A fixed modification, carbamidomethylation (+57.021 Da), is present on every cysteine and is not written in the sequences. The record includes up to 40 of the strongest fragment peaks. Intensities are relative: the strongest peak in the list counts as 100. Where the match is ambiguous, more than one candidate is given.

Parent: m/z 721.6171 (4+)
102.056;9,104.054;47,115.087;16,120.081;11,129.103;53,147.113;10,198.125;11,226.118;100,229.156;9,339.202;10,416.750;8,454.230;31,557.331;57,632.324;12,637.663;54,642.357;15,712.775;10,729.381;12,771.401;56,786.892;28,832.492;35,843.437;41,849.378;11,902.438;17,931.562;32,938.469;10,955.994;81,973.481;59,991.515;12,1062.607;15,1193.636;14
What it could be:
  LKGGTNAEMAPQIDYTMMVFKPIAEK (0.99)
Mods: none
Elemental formula: C128H207N31O38S3
Theoretical neutral mass: 2882.4380 Da
Error: +0.4 ppm
Matched intensity: 92%
Backbone bonds with an ion: 13 of 25
Organism: Mus musculus
Precursor neutral mass: 2882.439 Da
Residues the ladder does not order: L1-A7, P11-Q12, Y15-T16, F20-K21, P22-E25
Explained peaks:
  226.118 int PQ
  955.994 y16(2+)
  973.481 b10
  557.331 y5
  771.401 b8
  637.663 y16(3+)
  129.103 y1-H2O
  104.054 M immonium
  843.437 y14(2+)
  832.492 y7
  931.562 y8
  454.230 int PQID
  786.892 y13(2+)
  902.438 b9
  642.357 b7
  1062.607 y9
  1193.636 y10
  729.381 y12(2+)
  991.515 y17(2+)
  198.125 int PQ-CO
  120.081 F immonium
  339.202 b4-NH3
  147.113 y1
  102.056 E immonium
  416.750 y7(2+)

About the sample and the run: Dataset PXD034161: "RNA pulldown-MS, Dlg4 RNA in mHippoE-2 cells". This sample is of Mus musculus origin. The sample: strain: mHippoE-2; material: hippocampal cell line lysate; extract: RNA pulldown, streptavidin-agarose, biotin elution. Proteolysis: trypsin. Mass spectrometer used: Q Exactive HF.